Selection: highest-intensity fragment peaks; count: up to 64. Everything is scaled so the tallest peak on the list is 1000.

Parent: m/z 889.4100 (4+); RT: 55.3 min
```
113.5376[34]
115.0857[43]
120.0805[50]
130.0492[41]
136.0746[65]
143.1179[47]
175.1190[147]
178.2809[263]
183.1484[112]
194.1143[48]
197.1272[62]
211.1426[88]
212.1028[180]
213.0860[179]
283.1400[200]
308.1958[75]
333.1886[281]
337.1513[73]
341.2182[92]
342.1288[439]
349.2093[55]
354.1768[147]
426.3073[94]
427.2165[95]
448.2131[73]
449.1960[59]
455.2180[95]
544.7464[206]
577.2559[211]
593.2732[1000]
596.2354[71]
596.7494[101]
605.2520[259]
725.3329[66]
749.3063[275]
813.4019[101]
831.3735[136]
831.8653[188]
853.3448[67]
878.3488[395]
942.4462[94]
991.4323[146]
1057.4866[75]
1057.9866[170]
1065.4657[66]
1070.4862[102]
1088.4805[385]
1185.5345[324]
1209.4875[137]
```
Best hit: LGLGIDEDEVAAEEPNAAVPDEIPPLEGDEDASR, carrying a sodium ion in place of a proton (+21.982 Da) at an undetermined site
Assignment confidence: 0.40
Also possible: none of these 0.60
Neutral mass: 3553.611 Da
Marked peaks: 143.1179 a2+; 175.1190 y1+; 183.1484 int IP-CO; 197.1272 int VP; 211.1426 int IP; 212.1028 int PN; 213.0860 int PD; 283.1400 int PNA; 308.1958 int IPP; 333.1886 y3+; 341.2182 b4+; 354.1768 int PNAA; 448.2131 y4+; 544.7464 y10++; 577.2559 y5+; 593.2732 y11++; 725.3329 y13++; 749.3063 y7+; 813.4019 b8+; 831.3735 y15++; 878.3488 y8+; 942.4462 b9+; 991.4323 y9+; 1057.4866 y20++; 1057.9866 y20++ iso1; 1088.4805 y10+; 1185.5345 y11+

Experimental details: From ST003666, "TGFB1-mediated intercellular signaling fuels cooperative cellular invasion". Sample: Homo sapiens. The sample: material: conditioned medium; strain: follower subpopulation. Digestion enzyme: trypsin. The peptide ions were fragmented by HCD; the mass spectrometer was Thermo Orbitrap Fusion Lumos Tribrid.